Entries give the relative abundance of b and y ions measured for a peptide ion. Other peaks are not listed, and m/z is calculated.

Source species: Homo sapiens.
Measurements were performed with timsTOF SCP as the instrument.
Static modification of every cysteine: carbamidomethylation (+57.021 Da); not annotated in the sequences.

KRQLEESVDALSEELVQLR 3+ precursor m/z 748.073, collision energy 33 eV
(288.203, 69) y2,(392.719, 52) b6^2,(416.262, 39) y3,(485.769, 89) b8^2,(487.269, 41) y8^2
(515.330, 64) y4,(526.346, 24) b4,(543.283, 57) b9^2,(543.811, 50) y9^2,(578.801, 91) b10^2
(628.414, 49) y5,(635.344, 100) b11^2,(655.389, 24) b5,(678.859, 48) b12^2,(743.381, 66) b13^2
(757.457, 37) y6,(807.902, 48) b14^2,(864.444, 64) b15^2,(886.499, 23) y7,(913.978, 57) b16^2
(970.532, 51) b8,(973.531, 46) y8,(978.008, 55) b17^2,(1034.550, 50) b18^2,(1085.559, 29) b9
(1086.615, 54) y9,(1156.596, 33) b10,(1157.652, 36) y10,(1371.748, 31) y12

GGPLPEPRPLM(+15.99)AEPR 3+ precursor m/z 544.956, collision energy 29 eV
(325.187, 29) b4,(415.215, 100) y7^2,(472.251, 43) y4,(541.792, 9) y9^2,(606.314, 50) y10^2
(654.840, 73) y11^2,(1211.620, 19) y10

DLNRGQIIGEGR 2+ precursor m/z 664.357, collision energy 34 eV
(418.204, 68) y4,(499.262, 48) b4,(644.373, 51) y6,(684.342, 40) b6,(772.431, 39) y7
(829.453, 64) y8,(1096.575, 100) b10

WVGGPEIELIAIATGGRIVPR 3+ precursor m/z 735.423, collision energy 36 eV
(272.172, 93) y2,(286.155, 75) b2,(343.176, 42) b3,(371.240, 80) y3,(400.198, 36) b4
(463.780, 40) y9^2,(520.322, 51) y10^2,(612.383, 6) y12^2,(626.293, 27) b6,(668.925, 96) y13^2
(733.446, 74) y14^2,(739.377, 33) b7,(789.988, 71) y15^2,(855.516, 48) y8,(903.036, 73) y17^2
(926.553, 52) y9,(931.547, 63) y18^2,(960.057, 100) y19^2,(1009.591, 82) y20^2

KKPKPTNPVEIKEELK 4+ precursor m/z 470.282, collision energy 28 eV
(257.197, 85) b2,(260.197, 34) y2,(380.234, 74) y6^2,(389.239, 100) y3,(397.748, 74) b7^2
(444.755, 63) y7^2,(446.274, 49) b8^2,(482.345, 46) b4,(495.808, 63) b9^2,(518.282, 71) y4
(542.816, 57) y9^2,(560.330, 53) b10^2,(599.838, 52) y10^2,(616.872, 82) b11^2,(646.377, 22) y5
(650.361, 88) y11^2,(698.888, 50) y12^2,(759.461, 15) y6,(794.488, 52) b7,(888.504, 6) y7
(990.609, 39) b9,(1084.625, 44) y9

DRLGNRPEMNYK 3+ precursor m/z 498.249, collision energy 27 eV
(310.176, 21) y2,(356.696, 37) b6^2,(391.181, 29) y6^2,(469.744, 100) b8^2,(535.264, 33) b9^2
(555.260, 35) y4,(556.284, 16) b5,(592.285, 33) b10^2,(611.306, 21) y10^2,(673.817, 28) b11^2
(689.356, 12) y11^2,(781.355, 21) y6

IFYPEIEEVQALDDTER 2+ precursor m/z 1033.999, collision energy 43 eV
(261.160, 100) b2,(304.162, 75) y2,(405.209, 42) y3,(424.223, 86) b3,(520.236, 43) y4
(635.263, 96) y5,(650.318, 46) b5,(748.347, 72) y6,(763.403, 46) b6,(819.384, 52) y7
(892.445, 36) b7,(947.443, 32) y8,(1021.488, 14) b8,(1046.511, 17) y9,(1120.556, 29) b9
(1175.554, 32) y10,(1304.596, 45) y11,(1643.776, 19) y14

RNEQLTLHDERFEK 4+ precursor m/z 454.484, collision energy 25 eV
(271.151, 37) b2,(321.172, 69) b5^2,(354.687, 100) y5^2,(371.696, 56) b6^2,(400.194, 33) b3
(423.224, 44) y3,(480.730, 64) y7^2,(528.253, 55) b4,(537.272, 62) y8^2,(554.281, 61) b9^2
(579.325, 35) y4,(587.796, 92) y9^2,(618.802, 4) b10^2,(641.337, 24) b5,(644.338, 27) y10^2
(708.367, 52) y5,(742.384, 48) b6,(823.394, 35) y6,(960.453, 39) y7,(1073.537, 30) y8